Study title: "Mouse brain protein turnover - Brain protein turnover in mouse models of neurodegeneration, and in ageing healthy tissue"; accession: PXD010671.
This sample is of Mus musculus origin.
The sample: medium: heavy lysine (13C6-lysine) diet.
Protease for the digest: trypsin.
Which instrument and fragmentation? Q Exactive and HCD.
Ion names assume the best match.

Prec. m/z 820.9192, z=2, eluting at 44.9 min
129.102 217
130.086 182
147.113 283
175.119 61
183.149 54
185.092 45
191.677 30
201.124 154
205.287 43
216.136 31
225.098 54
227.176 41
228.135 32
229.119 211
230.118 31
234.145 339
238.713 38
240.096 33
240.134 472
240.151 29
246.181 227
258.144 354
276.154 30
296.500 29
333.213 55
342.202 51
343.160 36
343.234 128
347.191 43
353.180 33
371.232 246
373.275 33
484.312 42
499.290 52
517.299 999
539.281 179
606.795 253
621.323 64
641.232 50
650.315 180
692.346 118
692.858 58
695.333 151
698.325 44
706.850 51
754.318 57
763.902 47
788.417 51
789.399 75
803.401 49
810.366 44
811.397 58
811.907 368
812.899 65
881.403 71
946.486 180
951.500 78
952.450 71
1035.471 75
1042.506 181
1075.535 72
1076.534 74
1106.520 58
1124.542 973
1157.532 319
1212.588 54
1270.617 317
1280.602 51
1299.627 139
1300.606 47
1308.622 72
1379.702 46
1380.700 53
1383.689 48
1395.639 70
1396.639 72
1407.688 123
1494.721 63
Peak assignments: 129.102 is y1-H2O | 130.086 is y1-NH3 | 147.113 is y1 | 201.124 is a2 | 229.119 is b2 | 246.181 is y2 | 342.202 is b3 | 343.160 is LND internal | 606.795 is y11^2 | 650.315 is y12^2 | 695.333 is b6 | 698.325 is b13^2 | 706.850 is y13^2 | 810.366 is b7 | 811.907 is precursor-H2O^2 | 881.403 is b8 | 946.486 is y9 | 952.450 is b9 | 1035.471 is b10-H2O | 1075.535 is y10 | 1076.534 is y10 13C | 1212.588 is y11 | 1280.602 is b12 | 1299.627 is y12 | 1395.639 is b13 | 1396.639 is b13 13C | 1494.721 is b14
Best match: DLLSHEDAATLNDVK
How sure: fairly confident
Mods: none | Formula: C69H113N19O27 | Calculated mass: 1639.8053 Da | Precursor error: +11.3 ppm | Explained intensity: 34% | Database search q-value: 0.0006 | Precursor neutral mass: 1639.824 Da | Stretches of unproven order: D1-L2, T10-N12